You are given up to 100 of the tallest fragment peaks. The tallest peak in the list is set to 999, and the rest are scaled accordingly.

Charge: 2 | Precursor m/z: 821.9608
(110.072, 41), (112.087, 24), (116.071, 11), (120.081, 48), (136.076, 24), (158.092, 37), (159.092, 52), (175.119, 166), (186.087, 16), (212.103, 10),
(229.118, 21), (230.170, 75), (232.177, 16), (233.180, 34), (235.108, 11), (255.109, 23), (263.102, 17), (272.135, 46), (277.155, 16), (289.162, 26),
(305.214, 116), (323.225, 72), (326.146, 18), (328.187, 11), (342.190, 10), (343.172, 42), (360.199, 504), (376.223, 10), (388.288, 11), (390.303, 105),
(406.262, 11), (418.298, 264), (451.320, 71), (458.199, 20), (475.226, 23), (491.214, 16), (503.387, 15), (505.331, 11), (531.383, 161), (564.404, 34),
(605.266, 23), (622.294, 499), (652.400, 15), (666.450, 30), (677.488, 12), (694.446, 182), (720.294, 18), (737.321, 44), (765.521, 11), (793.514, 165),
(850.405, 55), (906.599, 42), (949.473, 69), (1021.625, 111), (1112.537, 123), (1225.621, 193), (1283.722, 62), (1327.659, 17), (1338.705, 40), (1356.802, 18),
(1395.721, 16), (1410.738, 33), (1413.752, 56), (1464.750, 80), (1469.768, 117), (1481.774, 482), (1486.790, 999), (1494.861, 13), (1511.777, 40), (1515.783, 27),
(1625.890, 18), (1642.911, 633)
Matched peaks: y1 +R = 175.12, y2 +N = 289.16, y3 +A = 360.20, y4 +D = 475.23, y5 +F = 622.29, y6 +D = 737.32, y7 +L = 850.41, y8 +V = 949.47, y9 +Y = 1112.54, y10 +L = 1225.62, b1 +[TMTpro]-L = 418.30, b2 +L = 531.38, b3 +Y = 694.45, b4 +V = 793.51, b5 +L = 906.60, b6 +D = 1021.63, b8 +FD = 1283.72, y1-NH3 = 158.09, y2-NH3 = 272.14, y3-H2O = 342.19, y3-NH3 = 343.17, y4-NH3 = 458.20, y5-NH3 = 605.27, y6-NH3 = 720.29, a1 = 390.30, a2 = 503.39, a3 = 666.45, a4 = 765.52, precursor = 1642.91, int(AN) = 186.09, int(LD) = 229.12, int(DF-CO) = 235.11, int(DF) = 263.10, int(LY) = 277.16, int(VLD) = 328.19, int(LYV) = 376.22, int(LDFD) = 491.21, Imm-R-NH3 = 112.09, Imm-F = 120.08, Imm-Y = 136.08, intact tag = 305.21
Call: [TMTpro]-LLYVLDFDANR
Confidence: very high, 99%
Other possibilities: none
Theoretical neutral mass: 1641.9051 Da
Error: +1.2 ppm
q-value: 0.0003
Protein: Phospholipid-transporting ATPase (ATP11B, A0A9F5MR41)

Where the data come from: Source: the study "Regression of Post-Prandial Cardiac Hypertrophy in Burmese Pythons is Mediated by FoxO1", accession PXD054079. Source species: Python bivittatus. Recorded for this sample: material: heart ventricle tissue; mixed: pooled feeding timepoints (TMT multiplex). Digestion protease: trypsin. Instrument = Q Exactive HF-X. Fragment m/z values are singly charged equivalents where a charge could be assigned, and as recorded otherwise.